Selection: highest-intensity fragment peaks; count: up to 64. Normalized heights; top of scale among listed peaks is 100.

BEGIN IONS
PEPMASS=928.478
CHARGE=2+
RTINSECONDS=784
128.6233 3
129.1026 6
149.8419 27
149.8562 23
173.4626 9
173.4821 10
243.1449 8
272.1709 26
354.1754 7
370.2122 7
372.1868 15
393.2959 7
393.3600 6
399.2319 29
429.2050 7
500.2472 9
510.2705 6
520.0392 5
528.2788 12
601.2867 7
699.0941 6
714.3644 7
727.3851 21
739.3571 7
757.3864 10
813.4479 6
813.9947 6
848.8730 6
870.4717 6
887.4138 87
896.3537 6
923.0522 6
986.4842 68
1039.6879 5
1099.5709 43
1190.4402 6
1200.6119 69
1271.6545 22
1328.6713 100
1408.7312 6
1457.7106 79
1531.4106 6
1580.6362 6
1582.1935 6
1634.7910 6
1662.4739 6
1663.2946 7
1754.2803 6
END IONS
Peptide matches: {"GVK[GG]EGATLVC[Carbamidomethyl]GGNQVPR": 0.99}
PTMs: a diglycine remnant of ubiquitin on K3 and carbamidomethylation on C10
Formula: C76H130N26O26S
Explained intensity: 73%
Bonds covered: 9 of 16
Protein's organism: Mus musculus
Measured neutral mass: 1854.941 Da
Marked peaks: 129.1026 (a2) | 272.1709 (y2) | 354.1754 (int(K[GG]E-H2O)) | 372.1868 (int(K[GG]E)) | 399.2319 (b3) | 500.2472 (int(K[GG]EGA)) | 510.2705 (b4-H2O) | 528.2788 (b4) | 727.3851 (y7) | 757.3864 (b7) | 870.4717 (b8) | 887.4138 (y8) | 986.4842 (y9) | 1099.5709 (y10) | 1200.6119 (y11) | 1271.6545 (y12) | 1328.6713 (y13) | 1457.7106 (y14)

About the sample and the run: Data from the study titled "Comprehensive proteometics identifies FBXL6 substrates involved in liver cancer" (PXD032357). Material from Mus musculus was analysed. Experimental condition: material: liver tissue; health: normal tissue. Digestion: trypsin. Recorded with HCD fragmentation (instrument: Orbitrap Fusion).